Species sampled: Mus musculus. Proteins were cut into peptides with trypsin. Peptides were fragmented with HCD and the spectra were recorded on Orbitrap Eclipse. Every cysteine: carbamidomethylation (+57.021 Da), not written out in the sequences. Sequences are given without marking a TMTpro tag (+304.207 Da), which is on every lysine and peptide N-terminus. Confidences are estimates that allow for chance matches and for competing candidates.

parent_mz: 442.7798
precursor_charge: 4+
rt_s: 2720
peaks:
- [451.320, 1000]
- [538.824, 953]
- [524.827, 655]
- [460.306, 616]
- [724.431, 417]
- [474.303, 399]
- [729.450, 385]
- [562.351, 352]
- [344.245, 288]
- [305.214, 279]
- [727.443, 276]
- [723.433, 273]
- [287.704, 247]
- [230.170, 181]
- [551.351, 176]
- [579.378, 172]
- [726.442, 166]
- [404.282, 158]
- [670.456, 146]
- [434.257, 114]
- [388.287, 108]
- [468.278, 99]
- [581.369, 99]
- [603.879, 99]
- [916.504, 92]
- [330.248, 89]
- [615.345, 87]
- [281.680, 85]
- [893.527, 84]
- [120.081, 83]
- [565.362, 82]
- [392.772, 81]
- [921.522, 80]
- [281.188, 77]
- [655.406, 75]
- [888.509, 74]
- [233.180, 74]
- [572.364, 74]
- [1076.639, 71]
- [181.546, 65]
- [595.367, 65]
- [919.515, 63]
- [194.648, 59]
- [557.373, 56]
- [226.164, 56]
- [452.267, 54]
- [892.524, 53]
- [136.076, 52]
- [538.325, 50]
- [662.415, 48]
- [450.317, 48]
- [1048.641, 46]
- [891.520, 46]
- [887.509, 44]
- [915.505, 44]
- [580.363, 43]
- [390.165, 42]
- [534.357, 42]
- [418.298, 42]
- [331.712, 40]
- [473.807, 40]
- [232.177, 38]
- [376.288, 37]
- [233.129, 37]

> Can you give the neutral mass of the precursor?
1767.090 Da, obtained as 4 × (m/z − 1.00728).

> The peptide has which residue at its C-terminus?
K, lysine.

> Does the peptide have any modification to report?
The answer is no.

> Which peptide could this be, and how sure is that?
IRLPYELQK - 99%

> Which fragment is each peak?
451.320 y1; 538.824 b6 2+; 474.303 b5 2+; 562.351 y2-NH3; 344.245 b3 2+; 305.214 cleaved tag; 287.704 b2 2+; 579.378 y2; 670.456 b3-NH3; 281.680 y2-NH3 2+; 392.772 b4 2+; 1076.639 b6; 595.367 b7 2+; 557.373 b2-NH3; 226.164 y1 2+; 136.076 imm Y; 1048.641 a6; 390.165 int(PYE); 418.298 b1

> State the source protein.
Heat shock 70 kDa protein 4L (Hspa4l, P48722), residues 85 to 93.

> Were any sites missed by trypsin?
Yes, 1: after R2.